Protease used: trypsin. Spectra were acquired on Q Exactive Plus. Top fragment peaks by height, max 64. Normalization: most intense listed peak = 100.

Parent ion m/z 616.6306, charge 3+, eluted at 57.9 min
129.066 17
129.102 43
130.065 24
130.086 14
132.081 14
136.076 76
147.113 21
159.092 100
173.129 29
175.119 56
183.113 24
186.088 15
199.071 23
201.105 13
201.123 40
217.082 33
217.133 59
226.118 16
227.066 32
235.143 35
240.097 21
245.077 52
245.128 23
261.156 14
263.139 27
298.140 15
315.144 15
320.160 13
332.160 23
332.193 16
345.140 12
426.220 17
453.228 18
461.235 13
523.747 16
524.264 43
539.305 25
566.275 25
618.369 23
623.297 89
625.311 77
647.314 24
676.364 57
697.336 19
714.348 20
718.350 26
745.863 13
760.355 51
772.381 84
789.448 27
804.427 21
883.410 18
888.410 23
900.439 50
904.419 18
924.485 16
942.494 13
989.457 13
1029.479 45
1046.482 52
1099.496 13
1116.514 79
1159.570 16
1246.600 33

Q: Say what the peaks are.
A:
y1: 175.12
y4: 566.28
y5: 623.30
y6: 760.36
y7: 888.41
y8: 989.46
y9: 1046.48
y9^2: 523.75
y10: 1159.57
y11: 1246.60
y12^2: 697.34
y13^2: 745.86
b2: 245.08
b2-18: 227.07
a2: 217.08
internal PFS: 332.16
immonium Y: 136.08

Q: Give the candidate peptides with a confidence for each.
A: EDLPFSLGTQHGPYMR (99%)
Another precursor seems to contribute: EVYKDPPLWAWEANK (3+, m/z 615.98): y1 147.11, y2 261.16, y3 332.19, y4 461.24, y5 647.31, y6 718.35, b8 942.49